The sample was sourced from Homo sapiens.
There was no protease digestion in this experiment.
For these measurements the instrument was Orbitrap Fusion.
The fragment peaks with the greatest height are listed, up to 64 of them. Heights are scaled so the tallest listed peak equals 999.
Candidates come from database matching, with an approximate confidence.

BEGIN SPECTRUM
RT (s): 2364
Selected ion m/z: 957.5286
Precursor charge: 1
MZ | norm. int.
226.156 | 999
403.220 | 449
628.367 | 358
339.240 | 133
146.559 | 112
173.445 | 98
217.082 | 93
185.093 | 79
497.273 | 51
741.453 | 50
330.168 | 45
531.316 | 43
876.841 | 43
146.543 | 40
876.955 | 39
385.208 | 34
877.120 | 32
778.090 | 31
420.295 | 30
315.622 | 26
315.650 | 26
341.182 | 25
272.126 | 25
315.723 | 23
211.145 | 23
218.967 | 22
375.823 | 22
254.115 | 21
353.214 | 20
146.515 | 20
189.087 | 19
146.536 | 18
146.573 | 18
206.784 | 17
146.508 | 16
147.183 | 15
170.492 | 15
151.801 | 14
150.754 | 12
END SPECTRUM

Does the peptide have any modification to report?
No, there is none to report.

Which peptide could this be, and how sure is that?
SELPKPSSI (very high)

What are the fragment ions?
189.087 (a2); 217.082 (b2); 254.115 (internal PSS-H2O); 272.126 (internal PSS); 330.168 (b3); 339.240 (internal LPK); 385.208 (y4-H2O); 403.220 (y4); 497.273 (internal PKPSS); 531.316 (y5); 628.367 (y6); 741.453 (y7)